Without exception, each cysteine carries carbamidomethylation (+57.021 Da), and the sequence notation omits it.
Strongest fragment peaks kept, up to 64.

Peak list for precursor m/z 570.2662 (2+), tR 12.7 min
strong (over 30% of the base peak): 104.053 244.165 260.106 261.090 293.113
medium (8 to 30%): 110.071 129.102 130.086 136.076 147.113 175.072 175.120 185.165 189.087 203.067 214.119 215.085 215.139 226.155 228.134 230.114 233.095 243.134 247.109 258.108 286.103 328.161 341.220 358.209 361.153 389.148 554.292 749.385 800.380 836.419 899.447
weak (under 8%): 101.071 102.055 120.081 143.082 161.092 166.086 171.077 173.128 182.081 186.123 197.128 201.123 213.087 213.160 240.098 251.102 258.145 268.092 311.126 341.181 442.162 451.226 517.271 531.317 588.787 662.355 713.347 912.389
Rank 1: DSTSSMTSVPK [99%]
Explained intensity: 33%; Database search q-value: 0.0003
Ions assigned: y(1)+ at 147.113, y(2)+ at 244.165, y(5)+ at 531.317, y(6)+ at 662.355, y(7)+ at 749.385, y(8)+ at 836.419, b(2)+ at 203.067, y(1)-H2O+ at 129.102, y(1)-NH3+ at 130.086, y(2)-H2O+ at 226.155, b(3)-H2O+ at 286.103, a(2)+ at 175.072, imm(M) at 104.053

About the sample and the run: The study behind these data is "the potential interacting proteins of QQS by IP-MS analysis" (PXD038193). Sample: Arabidopsis thaliana. Sample details: material: anthers; time: flower stage 12-15; genotype: wild type; extract: anti-FLAG immunoprecipitation. Peptides were generated by digestion with trypsin. Measured on LTQ (HCD).